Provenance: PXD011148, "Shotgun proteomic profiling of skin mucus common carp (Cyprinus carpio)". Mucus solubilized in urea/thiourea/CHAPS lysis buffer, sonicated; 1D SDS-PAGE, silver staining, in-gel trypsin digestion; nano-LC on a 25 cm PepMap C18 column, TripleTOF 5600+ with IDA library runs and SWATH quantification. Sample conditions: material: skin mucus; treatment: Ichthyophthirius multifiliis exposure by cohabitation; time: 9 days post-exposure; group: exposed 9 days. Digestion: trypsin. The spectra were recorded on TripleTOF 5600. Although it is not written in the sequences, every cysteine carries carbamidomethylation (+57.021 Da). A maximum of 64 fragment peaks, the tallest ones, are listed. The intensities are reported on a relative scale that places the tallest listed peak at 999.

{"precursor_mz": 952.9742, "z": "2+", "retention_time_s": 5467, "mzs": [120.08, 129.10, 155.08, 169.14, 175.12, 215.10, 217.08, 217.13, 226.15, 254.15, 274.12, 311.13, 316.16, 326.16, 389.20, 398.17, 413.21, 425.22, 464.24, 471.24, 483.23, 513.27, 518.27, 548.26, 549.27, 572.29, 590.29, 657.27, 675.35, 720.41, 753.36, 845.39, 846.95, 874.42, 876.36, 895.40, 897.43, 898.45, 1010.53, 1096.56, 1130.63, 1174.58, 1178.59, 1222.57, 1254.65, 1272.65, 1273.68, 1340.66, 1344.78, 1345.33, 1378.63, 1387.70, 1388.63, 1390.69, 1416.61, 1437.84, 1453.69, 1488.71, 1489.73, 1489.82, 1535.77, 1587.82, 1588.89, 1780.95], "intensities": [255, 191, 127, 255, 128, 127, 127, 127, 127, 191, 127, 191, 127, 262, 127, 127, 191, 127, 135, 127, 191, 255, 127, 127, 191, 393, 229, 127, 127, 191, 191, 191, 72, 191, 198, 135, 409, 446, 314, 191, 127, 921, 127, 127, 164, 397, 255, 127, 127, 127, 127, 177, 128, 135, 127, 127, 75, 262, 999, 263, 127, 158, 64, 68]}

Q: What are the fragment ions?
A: 175.12 -> y1+ | 425.22 -> y3+ | 572.29 -> y4+ | 897.43 -> y7+ | 1010.53 -> y8+ | 1272.65 -> y10+ | 1387.70 -> y11+ | 1488.71 -> y12+ | 1587.82 -> y13+ | 1254.65 -> y10-H2O+ | 254.15 -> int(GPV) | 413.21 -> int(PVTD) | 120.08 -> immonium F

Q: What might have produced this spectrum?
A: YGPVTDVYIPLDFYSR
How sure: high

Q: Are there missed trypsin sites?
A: Count: 0.

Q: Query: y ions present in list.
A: y1, y3, y4, y7, y8, y10, y11, y12 and y13.

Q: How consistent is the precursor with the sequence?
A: Expected m/z 952.9751; deviation -0.9 ppm.